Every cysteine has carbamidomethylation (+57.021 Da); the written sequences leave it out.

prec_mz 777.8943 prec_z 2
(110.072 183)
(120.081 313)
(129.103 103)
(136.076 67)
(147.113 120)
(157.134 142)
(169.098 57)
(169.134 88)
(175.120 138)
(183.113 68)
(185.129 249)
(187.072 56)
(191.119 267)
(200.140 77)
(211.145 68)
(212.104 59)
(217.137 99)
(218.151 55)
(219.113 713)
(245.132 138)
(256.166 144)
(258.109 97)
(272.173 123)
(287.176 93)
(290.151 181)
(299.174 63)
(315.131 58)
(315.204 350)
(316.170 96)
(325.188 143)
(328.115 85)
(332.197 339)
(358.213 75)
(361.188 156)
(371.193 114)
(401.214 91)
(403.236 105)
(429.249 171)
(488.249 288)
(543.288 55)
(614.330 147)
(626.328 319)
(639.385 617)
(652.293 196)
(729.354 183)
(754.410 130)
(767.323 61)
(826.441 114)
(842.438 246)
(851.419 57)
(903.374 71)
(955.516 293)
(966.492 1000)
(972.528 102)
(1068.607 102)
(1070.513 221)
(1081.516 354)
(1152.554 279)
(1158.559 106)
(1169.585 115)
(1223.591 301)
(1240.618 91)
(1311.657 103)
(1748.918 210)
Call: FAIAADPDDPLNPAK
Est. probability: 0.99
PTMs: none
Mass error: +0.9 ppm
Intensity explained: 60%
Backbone bonds with an ion: 11 of 14
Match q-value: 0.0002
Protein's organism: Streptomyces rimosus
Observed mass: 1553.774 Da
Order not fixed by the main ion series: F1-A2, P7-D8, P10-L11
Peak identities:
966.492	y9
219.113	b2
639.385	y6
1081.516	y10
315.204	y3
332.197	b3
120.081	imm. F
1223.591	y12
1152.554	y11
191.119	a2
185.129	int. AI
652.293	int. PDDPLN
429.249	y4
256.166	int. AIA
325.188	int. PLN
157.134	int. AI-CO
754.410	y7
147.113	y1
371.193	int. IAAD
403.236	b4
129.103	y1-H2O
258.109	int. AAD
328.115	int. DPD
200.140	y2-H2O
211.145	int. PL
212.104	int. NP
851.419	y8-H2O
169.098	int. PA
187.072	int. AD
218.151	y2

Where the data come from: Sample from Streptomyces rimosus subsp. rimosus. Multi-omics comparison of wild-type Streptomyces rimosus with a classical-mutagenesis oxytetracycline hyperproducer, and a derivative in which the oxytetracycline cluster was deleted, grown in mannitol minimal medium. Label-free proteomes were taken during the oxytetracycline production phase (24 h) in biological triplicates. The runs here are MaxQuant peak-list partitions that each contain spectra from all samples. The protein sample was treated with trypsin for digestion. The peptides were measured on Q Exactive HF. The peak lists were processed by MaxQuant, which moves fragments of known charge to their 1+ m/z.